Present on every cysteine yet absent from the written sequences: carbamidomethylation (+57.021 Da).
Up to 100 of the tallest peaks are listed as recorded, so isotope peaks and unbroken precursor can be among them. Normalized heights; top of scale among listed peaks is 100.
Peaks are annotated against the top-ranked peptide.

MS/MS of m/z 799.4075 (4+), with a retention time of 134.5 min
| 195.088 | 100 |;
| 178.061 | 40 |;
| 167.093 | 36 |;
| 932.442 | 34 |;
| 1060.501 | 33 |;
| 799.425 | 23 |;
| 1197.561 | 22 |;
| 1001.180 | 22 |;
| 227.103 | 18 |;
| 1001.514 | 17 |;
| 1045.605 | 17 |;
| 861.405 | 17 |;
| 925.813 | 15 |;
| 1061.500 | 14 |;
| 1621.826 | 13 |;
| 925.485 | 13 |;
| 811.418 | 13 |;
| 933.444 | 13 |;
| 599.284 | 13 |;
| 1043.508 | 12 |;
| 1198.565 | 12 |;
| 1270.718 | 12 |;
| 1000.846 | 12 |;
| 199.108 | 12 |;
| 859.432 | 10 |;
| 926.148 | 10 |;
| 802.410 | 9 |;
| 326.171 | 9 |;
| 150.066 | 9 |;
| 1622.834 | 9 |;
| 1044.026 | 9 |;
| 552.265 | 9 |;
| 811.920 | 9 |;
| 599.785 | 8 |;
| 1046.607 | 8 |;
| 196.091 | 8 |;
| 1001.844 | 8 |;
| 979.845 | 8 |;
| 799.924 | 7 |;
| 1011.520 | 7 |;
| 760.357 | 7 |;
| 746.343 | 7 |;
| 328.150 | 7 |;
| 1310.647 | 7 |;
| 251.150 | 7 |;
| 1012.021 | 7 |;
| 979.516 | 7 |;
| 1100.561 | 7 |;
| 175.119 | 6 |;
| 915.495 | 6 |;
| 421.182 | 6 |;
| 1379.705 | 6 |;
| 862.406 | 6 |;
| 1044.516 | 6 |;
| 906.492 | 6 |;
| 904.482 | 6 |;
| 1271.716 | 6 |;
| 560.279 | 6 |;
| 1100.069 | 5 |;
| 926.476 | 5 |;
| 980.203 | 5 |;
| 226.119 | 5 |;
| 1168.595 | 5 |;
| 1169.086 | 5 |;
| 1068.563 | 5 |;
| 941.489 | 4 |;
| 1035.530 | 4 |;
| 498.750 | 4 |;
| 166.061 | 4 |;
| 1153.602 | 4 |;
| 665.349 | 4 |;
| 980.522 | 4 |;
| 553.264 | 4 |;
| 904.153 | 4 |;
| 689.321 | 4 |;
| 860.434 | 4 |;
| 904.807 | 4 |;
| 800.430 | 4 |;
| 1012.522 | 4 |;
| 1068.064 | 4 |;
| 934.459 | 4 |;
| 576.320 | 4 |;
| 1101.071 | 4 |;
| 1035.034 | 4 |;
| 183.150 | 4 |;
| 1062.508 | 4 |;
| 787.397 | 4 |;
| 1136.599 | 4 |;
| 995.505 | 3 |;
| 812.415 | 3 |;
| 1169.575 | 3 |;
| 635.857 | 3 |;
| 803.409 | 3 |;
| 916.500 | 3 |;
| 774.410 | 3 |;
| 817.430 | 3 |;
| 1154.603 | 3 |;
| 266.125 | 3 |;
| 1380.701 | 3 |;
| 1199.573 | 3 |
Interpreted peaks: 167.093 (a2), 175.119 (y1), 195.088 (b2), 196.091 (b2 13C), 199.108 (internal PT), 227.103 (internal PE), 251.150 (internal LH), 266.125 (internal HQ), 326.171 (internal PLD), 421.182 (b4), 498.750 (b9^2), 552.265 (internal PEPLD), 553.264 (internal PEPLD 13C), 560.279 (y4), 599.284 (y10^2), 599.785 (y10^2 13C), 665.349 (internal PEPLDL), 689.321 (y5), 746.343 (b7), 760.357 (y6), 787.397 (b14^2), 802.410 (y14-18^2), 811.418 (y14^2), 811.920 (y14^2 13C), 812.415 (y14^2 13C2), 859.432 (b8), 860.434 (b8 13C), 861.405 (y7), 862.406 (y7 13C), 925.485 (y24^3), 925.813 (y24^3 13C), 926.148 (y24^3 13C2), 926.476 (y24^3 13C3), 932.442 (y8), 933.444 (y8 13C), 941.489 (y16^2), 1000.846 (y26^3), 1001.180 (y26^3 13C), 1001.514 (y26^3 13C2), 1001.844 (y26^3 13C3), 1060.501 (y9), 1061.500 (y9 13C), 1062.508 (y9 13C2), 1068.064 (b19^2), 1068.563 (b19^2 13C), 1100.069 (y19^2), 1100.561 (y19^2 13C), 1101.071 (y19^2 13C2), 1136.599 (y20-64^2), 1168.595 (y20^2), 1197.561 (y10), 1198.565 (y10 13C), 1199.573 (y10 13C2), 1310.647 (y11), 1621.826 (y14), 1622.834 (y14 13C)
ID: GHPEPLDLHLGM(+15.99)FLPTLLHQATAEQQER
Conf.: 0.99
Mods: oxidation on M12; Formula: C141H220N40O43S; Theoretical neutral mass: 3193.5979 Da; Mass error: +0.9 ppm; Backbone bonds with an ion: 16 of 27; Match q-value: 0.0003; Precursor neutral mass: 3193.601 Da

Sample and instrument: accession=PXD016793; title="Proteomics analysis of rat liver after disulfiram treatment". The origin of the sample is Rattus norvegicus. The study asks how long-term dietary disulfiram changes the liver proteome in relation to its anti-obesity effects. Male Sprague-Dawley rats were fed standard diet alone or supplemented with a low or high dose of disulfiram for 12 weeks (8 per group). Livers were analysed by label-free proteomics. Recorded for this sample: strain: Sprague-Dawley; material: liver; treatment: none (standard diet alone); dose: 0 mg/kg body weight; medium: standard diet; time: 12 weeks. Digestion was done with trypsin. Peptides were fragmented with HCD and the spectra were recorded on Q Exactive.